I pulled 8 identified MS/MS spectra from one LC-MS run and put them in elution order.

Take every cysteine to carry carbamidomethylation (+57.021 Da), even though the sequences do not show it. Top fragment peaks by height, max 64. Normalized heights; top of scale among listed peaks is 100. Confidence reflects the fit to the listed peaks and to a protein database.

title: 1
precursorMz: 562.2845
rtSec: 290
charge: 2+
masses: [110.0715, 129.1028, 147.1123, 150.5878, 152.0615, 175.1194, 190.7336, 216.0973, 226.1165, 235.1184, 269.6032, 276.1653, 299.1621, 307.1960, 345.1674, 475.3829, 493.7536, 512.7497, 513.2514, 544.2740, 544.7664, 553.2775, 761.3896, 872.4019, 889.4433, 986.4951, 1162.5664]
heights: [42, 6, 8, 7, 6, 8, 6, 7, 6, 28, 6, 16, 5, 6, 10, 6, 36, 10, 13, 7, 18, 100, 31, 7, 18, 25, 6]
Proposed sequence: HPQSGQSVQR
ID confidence: 90%
Modifications: none; Matched intensity: 70%; Organism: Marchantia polymorpha; Observed mass: 1122.554 Da
Ions assigned:
110.0715: H immonium
175.1194: y1
216.0973: internal QS
226.1165: internal PQ
235.1184: b2
345.1674: b3-H2O
493.7536: y9 2+
553.2775: precursor-H2O 2+
761.3896: y7
889.4433: y8
986.4951: y9

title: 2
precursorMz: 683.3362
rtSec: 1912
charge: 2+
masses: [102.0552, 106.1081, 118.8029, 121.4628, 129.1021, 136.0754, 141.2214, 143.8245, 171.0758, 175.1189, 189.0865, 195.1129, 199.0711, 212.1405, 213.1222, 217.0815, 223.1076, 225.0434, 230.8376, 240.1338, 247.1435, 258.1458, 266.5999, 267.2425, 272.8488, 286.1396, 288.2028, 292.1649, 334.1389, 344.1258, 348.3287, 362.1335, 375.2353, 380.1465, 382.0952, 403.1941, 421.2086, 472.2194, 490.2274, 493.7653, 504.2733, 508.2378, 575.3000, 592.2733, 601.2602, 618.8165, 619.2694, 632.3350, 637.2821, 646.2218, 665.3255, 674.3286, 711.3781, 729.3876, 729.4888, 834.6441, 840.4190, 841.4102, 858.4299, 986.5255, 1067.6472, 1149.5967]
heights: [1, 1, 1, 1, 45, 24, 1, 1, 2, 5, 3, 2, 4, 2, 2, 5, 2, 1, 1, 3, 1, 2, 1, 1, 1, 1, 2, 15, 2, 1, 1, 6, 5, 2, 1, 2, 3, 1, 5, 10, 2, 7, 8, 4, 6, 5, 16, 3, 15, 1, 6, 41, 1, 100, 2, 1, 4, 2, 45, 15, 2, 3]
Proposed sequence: ESYKEPQESLR
ID confidence: 99%
Modifications: none; Matched intensity: 79%; Organism: Marchantia polymorpha; Observed mass: 1364.658 Da
Ions assigned:
102.0552: a1
136.0754: Y immonium
175.1189: y1
189.0865: a2
199.0711: b2-H2O
217.0815: b2
240.1338: internal KE-H2O
258.1458: internal KE
288.2028: y2
292.1649: internal YK
362.1335: b3-H2O
375.2353: y3
380.1465: b3
421.2086: y7-NH3 2+
490.2274: b4-H2O
493.7653: y8 2+
504.2733: y4
508.2378: b4
575.3000: y9 2+
618.8165: y10 2+
619.2694: b5-H2O
632.3350: y5
637.2821: b5
674.3286: precursor-H2O 2+
711.3781: y6-H2O
729.3876: y6
840.4190: y7-H2O
841.4102: y7-NH3
858.4299: y7
986.5255: y8
1149.5967: y9

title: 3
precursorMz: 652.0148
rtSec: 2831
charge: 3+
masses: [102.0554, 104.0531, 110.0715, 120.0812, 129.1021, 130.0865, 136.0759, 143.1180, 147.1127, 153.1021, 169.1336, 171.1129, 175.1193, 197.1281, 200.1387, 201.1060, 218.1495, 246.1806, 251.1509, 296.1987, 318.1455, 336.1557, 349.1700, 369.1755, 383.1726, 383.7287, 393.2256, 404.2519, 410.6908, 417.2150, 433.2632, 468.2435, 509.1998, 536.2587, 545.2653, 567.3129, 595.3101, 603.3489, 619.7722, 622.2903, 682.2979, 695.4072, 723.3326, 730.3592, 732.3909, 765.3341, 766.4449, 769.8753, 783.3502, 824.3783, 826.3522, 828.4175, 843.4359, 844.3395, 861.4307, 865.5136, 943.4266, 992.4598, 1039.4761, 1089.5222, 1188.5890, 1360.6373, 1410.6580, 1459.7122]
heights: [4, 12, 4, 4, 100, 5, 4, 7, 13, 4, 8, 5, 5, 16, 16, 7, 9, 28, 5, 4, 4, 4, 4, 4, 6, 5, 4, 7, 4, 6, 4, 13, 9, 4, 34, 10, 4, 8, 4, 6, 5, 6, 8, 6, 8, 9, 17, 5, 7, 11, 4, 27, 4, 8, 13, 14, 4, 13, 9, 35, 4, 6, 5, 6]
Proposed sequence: VAKPVVGDVPMEEGGKDVK
ID confidence: 99%
Modifications: none; Matched intensity: 72%; Observed mass: 1953.023 Da
Ions assigned:
102.0554: E immonium
104.0531: M immonium
129.1021: y1-H2O
130.0865: y1-NH3
143.1180: a2
147.1127: y1
153.1021: b2-H2O
169.1336: internal PV-CO
171.1129: b2
197.1281: internal PV
200.1387: internal AK
246.1806: y2
296.1987: internal PVV
369.1755: internal GDVP
383.7287: b8 2+
433.2632: b9 2+
468.2435: internal PVVGD
536.2587: y10-H2O 2+
545.2653: y10 2+
567.3129: internal PVVGDV
595.3101: y17 3+
603.3489: y6
730.3592: y14 2+
732.3909: y7
766.4449: b8
828.4175: y16 2+
861.4307: y8
865.5136: b9
992.4598: y9
1089.5222: y10
1188.5890: y11
1360.6373: y13
1459.7122: y14

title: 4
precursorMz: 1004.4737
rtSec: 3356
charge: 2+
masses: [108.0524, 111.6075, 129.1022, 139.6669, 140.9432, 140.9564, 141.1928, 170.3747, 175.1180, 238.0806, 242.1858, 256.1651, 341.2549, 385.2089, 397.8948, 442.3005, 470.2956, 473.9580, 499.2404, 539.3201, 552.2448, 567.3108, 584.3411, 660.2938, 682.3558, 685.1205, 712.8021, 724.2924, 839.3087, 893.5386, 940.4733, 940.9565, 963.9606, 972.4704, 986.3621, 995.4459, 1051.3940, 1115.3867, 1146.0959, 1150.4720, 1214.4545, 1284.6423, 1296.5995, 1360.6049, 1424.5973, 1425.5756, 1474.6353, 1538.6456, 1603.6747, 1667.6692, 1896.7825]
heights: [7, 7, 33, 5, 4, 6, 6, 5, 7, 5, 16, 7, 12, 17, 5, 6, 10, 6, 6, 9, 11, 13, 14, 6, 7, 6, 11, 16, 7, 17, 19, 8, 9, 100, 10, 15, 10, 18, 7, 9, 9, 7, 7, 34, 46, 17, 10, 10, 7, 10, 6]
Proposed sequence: IKVENPIVEM[+15.9949]DGDEM[+15.9949]TR
ID confidence: 99%
Modifications: oxidation on M10 and oxidation on M15; Matched intensity: 64%; Observed mass: 2006.933 Da
Ions assigned:
175.1180: y1
242.1858: b2
341.2549: b3
442.3005: a4
470.2956: b4
552.2448: y4
567.3108: b5-NH3
584.3411: b5
660.2938: y6-CH4SO
712.8021: y12 2+
724.2924: y6
839.3087: y7
893.5386: b8
972.4704: precursor-CH4SO 2+
986.3621: y8
1051.3940: y9-CH4SO
1115.3867: y9
1214.4545: y10
1284.6423: b11
1360.6049: y12-CH4SO
1424.5973: y12
1474.6353: y13-CH4SO
1538.6456: y13
1603.6747: y14-CH4SO
1667.6692: y14

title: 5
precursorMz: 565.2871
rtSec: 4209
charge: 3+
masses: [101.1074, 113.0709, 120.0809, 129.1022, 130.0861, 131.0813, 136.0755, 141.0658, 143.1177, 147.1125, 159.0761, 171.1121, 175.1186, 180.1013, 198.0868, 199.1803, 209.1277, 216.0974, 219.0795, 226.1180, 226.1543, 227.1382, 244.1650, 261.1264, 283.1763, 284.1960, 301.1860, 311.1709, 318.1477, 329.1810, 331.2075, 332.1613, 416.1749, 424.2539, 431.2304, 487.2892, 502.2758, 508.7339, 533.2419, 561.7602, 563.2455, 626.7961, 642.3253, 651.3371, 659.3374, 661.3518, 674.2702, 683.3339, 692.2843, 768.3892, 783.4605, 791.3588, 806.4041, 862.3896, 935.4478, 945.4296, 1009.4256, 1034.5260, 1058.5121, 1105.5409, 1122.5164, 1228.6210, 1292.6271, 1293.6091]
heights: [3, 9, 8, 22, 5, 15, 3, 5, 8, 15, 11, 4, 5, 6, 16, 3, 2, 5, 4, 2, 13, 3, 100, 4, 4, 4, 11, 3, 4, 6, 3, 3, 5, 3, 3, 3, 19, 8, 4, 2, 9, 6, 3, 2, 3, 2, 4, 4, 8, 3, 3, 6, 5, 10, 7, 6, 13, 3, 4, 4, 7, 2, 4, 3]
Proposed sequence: GTGLIM[+15.9949]AVEFGDKDPK
ID confidence: 99%
Modifications: oxidation on M6; Matched intensity: 70%; Observed mass: 1692.839 Da
Ions assigned:
101.1074: K immonium
120.0809: F immonium
129.1022: y1-H2O
130.0861: y1-NH3
131.0813: a2
141.0658: b2-H2O
143.1177: internal GL-CO
147.1125: y1
159.0761: b2
171.1121: internal GL
180.1013: y3 2+
198.0868: b3-H2O
216.0974: b3
219.0795: internal M[+15.9949]A
226.1543: y2-H2O
227.1382: y2-NH3
244.1650: y2
261.1264: internal IM[+15.9949]
284.1960: internal GLI
301.1860: a4
311.1709: b4-H2O
318.1477: internal M[+15.9949]AV
329.1810: b4
332.1613: internal IM[+15.9949]A
416.1749: internal GDKD
424.2539: b5-H2O
431.2304: internal GLIM[+15.9949]
487.2892: y4
626.7961: y11 2+
642.3253: b7-H2O
651.3371: y12-CH4SO 2+
659.3374: y6
683.3339: y12 2+
768.3892: y14 2+
806.4041: y7
935.4478: y8
1034.5260: y9
1105.5409: y10

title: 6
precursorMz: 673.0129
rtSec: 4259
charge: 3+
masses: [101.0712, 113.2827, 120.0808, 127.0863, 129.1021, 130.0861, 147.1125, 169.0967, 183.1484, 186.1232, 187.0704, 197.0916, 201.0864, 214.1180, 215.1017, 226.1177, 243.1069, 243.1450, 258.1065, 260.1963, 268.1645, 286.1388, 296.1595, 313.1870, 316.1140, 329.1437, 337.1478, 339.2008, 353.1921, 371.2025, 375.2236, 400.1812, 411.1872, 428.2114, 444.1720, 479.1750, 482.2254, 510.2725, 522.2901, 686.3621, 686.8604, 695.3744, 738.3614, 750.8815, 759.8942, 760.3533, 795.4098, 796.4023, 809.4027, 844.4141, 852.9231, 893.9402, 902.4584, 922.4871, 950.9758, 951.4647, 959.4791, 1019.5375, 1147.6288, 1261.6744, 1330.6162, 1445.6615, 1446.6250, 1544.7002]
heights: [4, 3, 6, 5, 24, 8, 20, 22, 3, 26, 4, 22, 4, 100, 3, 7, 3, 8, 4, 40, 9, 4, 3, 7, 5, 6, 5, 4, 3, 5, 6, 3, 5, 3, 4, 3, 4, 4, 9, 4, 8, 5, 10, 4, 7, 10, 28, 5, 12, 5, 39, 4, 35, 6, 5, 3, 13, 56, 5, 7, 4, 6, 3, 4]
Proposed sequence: VNVDAEQNKPLASEFDIK
ID confidence: 99%
Modifications: none; Matched intensity: 85%; Organism: Marchantia polymorpha; Observed mass: 2016.017 Da
Ions assigned:
101.0712: Q immonium
120.0808: F immonium
129.1021: y1-H2O
130.0861: y1-NH3
147.1125: y1
186.1232: a2
187.0704: internal DA
197.0916: b2-NH3
201.0864: internal AE
214.1180: b2
215.1017: internal VD
243.1069: internal QN
243.1450: internal NK
258.1065: internal EQ
260.1963: y2
286.1388: internal VDA
296.1595: b3-NH3
313.1870: b3
316.1140: internal DAE
329.1437: internal NVD
371.2025: internal QNK
375.2236: y3
400.1812: internal NVDA
411.1872: b4-NH3
428.2114: b4
444.1720: internal DAEQ
479.1750: internal SEFD
482.2254: b5-NH3
510.2725: y9 2+
522.2901: y4
686.3621: y12-H2O 2+
686.8604: y12-NH3 2+
695.3744: y12 2+
738.3614: y6
750.8815: y13-H2O 2+
759.8942: y13 2+
795.4098: y14 2+
809.4027: y7
844.4141: y15-NH3 2+
852.9231: y15 2+
893.9402: y16-NH3 2+
902.4584: y16 2+
922.4871: y8
959.4791: y17 2+
1019.5375: y9
1147.6288: y10
1261.6744: y11

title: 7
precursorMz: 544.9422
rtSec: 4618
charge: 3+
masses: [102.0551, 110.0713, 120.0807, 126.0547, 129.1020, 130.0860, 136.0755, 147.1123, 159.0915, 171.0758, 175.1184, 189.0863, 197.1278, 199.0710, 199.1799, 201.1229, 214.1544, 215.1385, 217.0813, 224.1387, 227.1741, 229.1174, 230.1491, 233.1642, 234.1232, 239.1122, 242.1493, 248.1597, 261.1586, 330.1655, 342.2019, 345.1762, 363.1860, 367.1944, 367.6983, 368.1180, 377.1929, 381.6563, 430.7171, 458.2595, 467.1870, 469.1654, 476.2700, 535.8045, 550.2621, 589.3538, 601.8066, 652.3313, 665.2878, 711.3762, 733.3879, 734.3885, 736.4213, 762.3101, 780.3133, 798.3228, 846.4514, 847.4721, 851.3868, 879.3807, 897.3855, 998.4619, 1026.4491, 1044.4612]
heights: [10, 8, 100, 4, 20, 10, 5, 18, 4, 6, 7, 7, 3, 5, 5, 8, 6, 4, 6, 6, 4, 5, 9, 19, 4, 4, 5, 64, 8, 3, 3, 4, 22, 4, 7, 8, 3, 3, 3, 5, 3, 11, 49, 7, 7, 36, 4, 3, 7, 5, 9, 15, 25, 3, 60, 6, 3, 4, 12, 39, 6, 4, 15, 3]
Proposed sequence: ESLTHDDVFILDTK
ID confidence: 99%
Modifications: none; Matched intensity: 83%; Observed mass: 1631.805 Da
Ions assigned:
102.0551: a1
110.0713: H immonium
120.0807: F immonium
129.1020: y1-H2O
130.0860: y1-NH3
147.1123: y1
189.0863: a2
197.1278: internal LT-H2O
199.0710: b2-H2O
199.1799: internal IL-CO
201.1229: internal SL
215.1385: internal LT
217.0813: b2
227.1741: internal IL
229.1174: internal LD
230.1491: y2-H2O
233.1642: internal FI-CO
239.1122: internal TH
248.1597: y2
261.1586: internal FI
330.1655: b3
342.2019: internal ILD
345.1762: y3-H2O
363.1860: y3
368.1180: internal HDD
458.2595: y4-H2O
467.1870: internal HDDV
469.1654: internal THDD
476.2700: y4
550.2621: b5-H2O
589.3538: y5
601.8066: y10 2+
652.3313: y11 2+
665.2878: b6-H2O
736.4213: y6
780.3133: b7-H2O
798.3228: b7
879.3807: b8-H2O
897.3855: b8
1026.4491: b9-H2O
1044.4612: b9

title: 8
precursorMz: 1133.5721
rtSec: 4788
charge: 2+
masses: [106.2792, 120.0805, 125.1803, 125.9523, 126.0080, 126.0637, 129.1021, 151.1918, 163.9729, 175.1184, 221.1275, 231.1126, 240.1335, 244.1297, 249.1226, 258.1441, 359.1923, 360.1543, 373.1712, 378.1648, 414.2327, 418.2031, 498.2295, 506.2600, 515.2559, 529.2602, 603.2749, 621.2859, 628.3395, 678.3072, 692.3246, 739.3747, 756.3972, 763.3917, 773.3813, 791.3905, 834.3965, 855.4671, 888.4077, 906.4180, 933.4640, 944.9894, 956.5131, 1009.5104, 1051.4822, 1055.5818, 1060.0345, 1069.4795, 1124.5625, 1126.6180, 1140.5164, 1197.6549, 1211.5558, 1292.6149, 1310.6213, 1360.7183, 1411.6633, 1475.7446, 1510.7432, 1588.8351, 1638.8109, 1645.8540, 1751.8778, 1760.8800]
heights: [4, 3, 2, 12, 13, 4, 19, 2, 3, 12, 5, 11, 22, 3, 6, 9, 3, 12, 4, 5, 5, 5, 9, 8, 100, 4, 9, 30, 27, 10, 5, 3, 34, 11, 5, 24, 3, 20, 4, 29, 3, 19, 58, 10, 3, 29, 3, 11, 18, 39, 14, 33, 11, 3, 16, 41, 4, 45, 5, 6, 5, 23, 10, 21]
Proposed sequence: FTEKDGIDYAAVTVQLPGGER
ID confidence: 99%
Modifications: none; Matched intensity: 91%; Organism: Marchantia polymorpha; Observed mass: 2265.130 Da
Ions assigned:
120.0805: F immonium
175.1184: y1
221.1275: a2
231.1126: b2-H2O
240.1335: internal EK-H2O
244.1297: internal KD
249.1226: b2
258.1441: internal EK
359.1923: internal TEK
360.1543: b3-H2O
373.1712: internal EKD
378.1648: b3
414.2327: internal KDGI
418.2031: y4
498.2295: y5-NH3
506.2600: b4
515.2559: y5
603.2749: b5-H2O
621.2859: b5
628.3395: y6
678.3072: b6
739.3747: y7-NH3
756.3972: y7
763.3917: a7
773.3813: b7-H2O
791.3905: b7
855.4671: y8
888.4077: b8-H2O
906.4180: b8
944.9894: y18 2+
956.5131: y9
1009.5104: y19 2+
1055.5818: y10
1060.0345: y20 2+
1069.4795: b9
1124.5625: precursor-H2O 2+
1126.6180: y11
1140.5164: b10
1197.6549: y12
1211.5558: b11
1292.6149: b12-H2O
1310.6213: b12
1360.7183: y13
1411.6633: b13
1475.7446: y14
1510.7432: b14
1588.8351: y15
1645.8540: y16
1751.8778: b16
1760.8800: y17

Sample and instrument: Sample source (organism): Marchantia polymorpha. Thalli with rhizoids ground, urea/DTT extraction, chloroform-methanol precipitation, trypsin digest; pooled library SCX StageTip fractionation; EASY-nLC 1200 C18 nanoLC, Q Exactive Plus, data-dependent Top15 HCD. Experimental condition: run type: fraction series; material: thallus with rhizoids; pooled conditions: Tak-1, Tak-2, Mpfer-1, Mpmri-1; extract: strong cation exchange fractionation; fraction: SCX fraction 7. The peptides come from proteins digested with trypsin. How were the spectra acquired? On Q Exactive Plus, using HCD.